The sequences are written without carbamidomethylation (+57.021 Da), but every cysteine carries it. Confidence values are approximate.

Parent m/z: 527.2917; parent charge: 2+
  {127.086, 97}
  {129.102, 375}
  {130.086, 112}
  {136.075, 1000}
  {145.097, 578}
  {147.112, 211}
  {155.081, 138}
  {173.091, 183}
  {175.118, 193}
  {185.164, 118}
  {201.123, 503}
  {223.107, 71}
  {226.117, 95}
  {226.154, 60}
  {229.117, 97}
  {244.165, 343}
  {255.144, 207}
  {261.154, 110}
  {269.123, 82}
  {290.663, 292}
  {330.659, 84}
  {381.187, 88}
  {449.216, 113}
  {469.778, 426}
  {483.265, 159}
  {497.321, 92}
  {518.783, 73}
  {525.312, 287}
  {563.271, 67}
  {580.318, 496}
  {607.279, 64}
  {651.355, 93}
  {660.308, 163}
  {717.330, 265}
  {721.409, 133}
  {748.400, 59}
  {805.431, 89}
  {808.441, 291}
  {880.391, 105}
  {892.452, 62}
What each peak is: y1 = 175.118, a2 = 201.123, b2 = 229.117, y2-NH3 = 255.144, y9 2+ = 469.778, prec-NH3 2+ = 518.783, y5 = 525.312, y7-NH3 = 721.409, y8-NH3 = 808.441
Rank 1: DLSGRPVGPR 90%
Precursor mass error: -3.6 ppm
Explained intensity: 27%
Order not shown by the fragments: S3-R5, P6-P9

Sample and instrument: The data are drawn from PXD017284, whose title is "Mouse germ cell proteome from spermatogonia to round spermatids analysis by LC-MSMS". Organism(s): Mus musculus. Recorded for this sample: material: male germ cells; fraction: fraction 2. Protease for the digest: trypsin. Spectra were acquired by HCD fragmentation; the instrument was Q Exactive HF.